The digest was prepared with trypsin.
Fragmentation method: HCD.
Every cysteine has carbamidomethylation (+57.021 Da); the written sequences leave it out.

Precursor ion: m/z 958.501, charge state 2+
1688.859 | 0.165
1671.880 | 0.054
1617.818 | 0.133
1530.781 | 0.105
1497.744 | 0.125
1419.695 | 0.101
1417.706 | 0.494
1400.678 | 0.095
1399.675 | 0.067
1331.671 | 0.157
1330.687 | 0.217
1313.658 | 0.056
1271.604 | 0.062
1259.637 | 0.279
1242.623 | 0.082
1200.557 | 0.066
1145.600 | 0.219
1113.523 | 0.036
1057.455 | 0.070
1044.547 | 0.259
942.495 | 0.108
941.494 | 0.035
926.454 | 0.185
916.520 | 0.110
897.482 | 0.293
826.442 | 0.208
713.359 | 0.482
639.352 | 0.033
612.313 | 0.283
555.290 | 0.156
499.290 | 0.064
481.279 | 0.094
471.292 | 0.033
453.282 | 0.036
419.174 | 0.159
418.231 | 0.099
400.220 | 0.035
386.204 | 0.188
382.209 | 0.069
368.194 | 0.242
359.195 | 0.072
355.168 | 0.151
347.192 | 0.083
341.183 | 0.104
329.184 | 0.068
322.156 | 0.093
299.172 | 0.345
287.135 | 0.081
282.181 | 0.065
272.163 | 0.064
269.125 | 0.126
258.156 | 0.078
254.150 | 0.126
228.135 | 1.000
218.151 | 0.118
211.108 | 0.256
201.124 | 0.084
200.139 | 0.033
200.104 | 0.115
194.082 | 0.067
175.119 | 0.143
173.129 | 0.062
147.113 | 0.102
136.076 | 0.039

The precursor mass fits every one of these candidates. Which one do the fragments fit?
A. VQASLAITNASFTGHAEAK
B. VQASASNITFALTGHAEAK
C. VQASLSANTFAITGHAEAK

Best fit: C

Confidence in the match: confident
Annotated peaks: y(1) 147.113; y(2) 218.151; y(3) 347.192; y(4) 418.231; y(5) 555.290; y(6) 612.313; y(7) 713.359; y(8) 826.442; y(9) 897.482; y(10) 1044.547; y(11) 1145.600; y(12) 1259.637; y(13) 1330.687; y(14) 1417.706; y(15) 1530.781; y(16) 1617.818; y(17) 1688.859; b(2) 228.135; b(3) 299.172; b(4) 386.204; b(5) 499.290; y(2)-NH3 201.124; y(3)-H2O 329.184; y(4)-H2O 400.220; y(12)-NH3 1242.623; y(13)-NH3 1313.658; y(14)-NH3 1400.678; b(2)-NH3 211.108; b(4)-H2O 368.194; b(5)-H2O 481.279; b(7)-H2O 639.352; a(2) 200.139; a(5) 471.292; int QA 200.104; int ASL-H2O 254.150; int QAS-H2O 269.125; int ASL 272.163; int QAS 287.135; int ASLS 359.195